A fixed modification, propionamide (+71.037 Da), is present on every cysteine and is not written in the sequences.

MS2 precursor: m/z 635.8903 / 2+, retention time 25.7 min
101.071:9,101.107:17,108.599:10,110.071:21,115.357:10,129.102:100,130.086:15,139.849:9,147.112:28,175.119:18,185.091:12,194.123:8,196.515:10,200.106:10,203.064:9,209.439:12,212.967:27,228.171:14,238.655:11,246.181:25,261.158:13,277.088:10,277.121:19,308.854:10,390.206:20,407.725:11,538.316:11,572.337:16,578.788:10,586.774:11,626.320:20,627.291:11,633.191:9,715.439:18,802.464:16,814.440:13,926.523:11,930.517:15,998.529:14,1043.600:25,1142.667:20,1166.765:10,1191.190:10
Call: KVLQSPATTVVK
Certainty: 0.99
Modified residues: none; Calculated mass: 1269.7656 Da; Precursor mass error: +0.3 ppm; Matched intensity: 45%; From protein: Polyribonucleotide nucleotidyltransferase 1, mitochondrial (PNPT1, A0AAA9T7E7); Residues: 737-748; Observed mass: 1269.766 Da
Assignments:
mz,ion
147.112,y1
246.181,y2
715.439,y7
802.464,y8
930.517,y9
1043.600,y10
1142.667,y11
228.171,b2
926.523,b9
129.102,y1-H2O
130.086,y1-NH3
101.107,a1
101.071,immonium Q

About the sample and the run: This sample is of Bos taurus origin. Experimental condition: strain: German Holstein; material: kidney cortex and medulla; medium: total mixed ration, 15% crude protein. The digestion used trypsin. Measured on Q Exactive HF.